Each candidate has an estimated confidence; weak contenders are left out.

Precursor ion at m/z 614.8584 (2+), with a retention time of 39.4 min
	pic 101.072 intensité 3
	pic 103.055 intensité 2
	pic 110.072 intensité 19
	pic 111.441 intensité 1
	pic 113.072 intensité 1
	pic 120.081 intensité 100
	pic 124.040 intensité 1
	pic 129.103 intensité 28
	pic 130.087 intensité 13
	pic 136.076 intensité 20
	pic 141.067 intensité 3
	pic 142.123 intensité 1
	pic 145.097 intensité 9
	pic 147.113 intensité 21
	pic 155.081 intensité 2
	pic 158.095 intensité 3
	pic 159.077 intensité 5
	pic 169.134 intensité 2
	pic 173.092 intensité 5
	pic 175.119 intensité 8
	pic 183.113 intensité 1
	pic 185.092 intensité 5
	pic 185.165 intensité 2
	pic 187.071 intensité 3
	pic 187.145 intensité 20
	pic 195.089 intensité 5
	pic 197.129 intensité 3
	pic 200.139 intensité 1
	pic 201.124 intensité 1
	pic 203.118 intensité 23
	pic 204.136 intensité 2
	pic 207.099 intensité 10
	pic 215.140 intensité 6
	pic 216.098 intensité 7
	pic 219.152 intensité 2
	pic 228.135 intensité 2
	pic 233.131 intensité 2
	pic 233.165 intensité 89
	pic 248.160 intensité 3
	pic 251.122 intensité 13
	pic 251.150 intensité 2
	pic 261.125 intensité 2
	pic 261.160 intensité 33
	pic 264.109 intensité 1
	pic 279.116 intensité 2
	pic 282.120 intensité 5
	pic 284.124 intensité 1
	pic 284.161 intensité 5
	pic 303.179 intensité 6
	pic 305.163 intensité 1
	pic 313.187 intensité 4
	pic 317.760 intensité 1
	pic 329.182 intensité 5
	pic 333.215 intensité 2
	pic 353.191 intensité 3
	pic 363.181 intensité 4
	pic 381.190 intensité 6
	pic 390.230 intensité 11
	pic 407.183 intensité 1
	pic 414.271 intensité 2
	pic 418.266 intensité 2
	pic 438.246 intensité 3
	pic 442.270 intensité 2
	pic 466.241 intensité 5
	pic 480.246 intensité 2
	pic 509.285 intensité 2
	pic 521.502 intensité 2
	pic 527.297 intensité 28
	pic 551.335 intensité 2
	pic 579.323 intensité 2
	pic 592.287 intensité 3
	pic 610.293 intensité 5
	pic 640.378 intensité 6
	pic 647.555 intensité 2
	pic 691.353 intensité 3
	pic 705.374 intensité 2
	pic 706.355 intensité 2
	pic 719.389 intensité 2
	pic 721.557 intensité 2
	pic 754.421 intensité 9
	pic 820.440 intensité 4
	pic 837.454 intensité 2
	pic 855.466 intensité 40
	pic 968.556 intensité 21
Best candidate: LFITNIHGSVK
Posterior probability: 99%
Precursor mass error: +3.8 ppm
Explained intensity: 71%
Bonds covered: 8 of 10
From protein: Anti-sigma factor antagonist (FUT82_07460, A0A0B7H111)
Location: 75-85
Measured neutral mass: 1227.702 Da
Residues whose order the peaks leave open: L1-F2, S9-V10
Labelled peaks: 110.072 (imm. H), 120.081 (imm. F), 129.103 (y1-18), 130.087 (y1-17), 147.113 (y1), 187.145 (int(IT-28)), 195.089 (int(HG)), 197.129 (int(IT-18)), 200.139 (int(NI-28)), 215.140 (int(IT)), 216.098 (int(TN)), 228.135 (int(NI)), 233.165 (a2), 251.150 (int(IH)), 261.160 (b2), 264.109 (int(HGS-18)), 282.120 (int(HGS)), 329.182 (int(ITN)), 333.215 (y3), 381.190 (int(HGSV)), 390.230 (y4), 442.270 (int(ITNI)), 466.241 (int(TNIH)), 509.285 (y5-18), 527.297 (y5), 640.378 (y6), 754.421 (y7), 837.454 (y8-18), 855.466 (y8), 968.556 (y9)

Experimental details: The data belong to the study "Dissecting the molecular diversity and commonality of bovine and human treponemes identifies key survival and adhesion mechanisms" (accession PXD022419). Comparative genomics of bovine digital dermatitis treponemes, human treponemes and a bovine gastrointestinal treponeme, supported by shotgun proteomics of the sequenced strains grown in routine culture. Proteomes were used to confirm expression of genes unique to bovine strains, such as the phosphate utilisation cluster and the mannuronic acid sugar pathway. Proteolysis was carried out with trypsin. Acquired on Q Exactive.